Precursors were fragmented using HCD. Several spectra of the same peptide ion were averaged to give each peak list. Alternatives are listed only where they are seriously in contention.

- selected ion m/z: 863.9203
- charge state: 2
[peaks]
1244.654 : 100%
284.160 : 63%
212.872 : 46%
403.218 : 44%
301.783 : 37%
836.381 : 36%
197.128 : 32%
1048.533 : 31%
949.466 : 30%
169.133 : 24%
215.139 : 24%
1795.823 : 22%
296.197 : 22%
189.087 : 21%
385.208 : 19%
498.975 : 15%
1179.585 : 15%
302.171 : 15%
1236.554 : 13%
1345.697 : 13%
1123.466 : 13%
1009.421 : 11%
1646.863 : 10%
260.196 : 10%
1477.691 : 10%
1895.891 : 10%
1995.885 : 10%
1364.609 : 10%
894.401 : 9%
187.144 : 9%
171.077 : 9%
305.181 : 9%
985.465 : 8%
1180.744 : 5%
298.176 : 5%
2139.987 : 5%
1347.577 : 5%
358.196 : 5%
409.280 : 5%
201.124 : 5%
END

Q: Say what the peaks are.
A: 260.196: y2+, 836.381: y7+, 949.466: y8+, 1048.533: y9+, 1244.654: y11+, 189.087: b2+, 302.171: b3+, 171.077: b2-H2O+, 284.160: b3-H2O+, 385.208: b4-H3PO4+, 169.133: int. PV-CO, 187.144: int. TL-CO, 197.128: int. PV, 201.124: int. IS, 215.139: int. TL, 296.197: int. PVV, 409.280: int. PVVI

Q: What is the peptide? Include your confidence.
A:
1) STLT[Phospho]PVVISNMDEIK: 0.85
2) S[Phospho]TLTPVVISNMDEIK: 0.10
The site of the modification is ambiguous.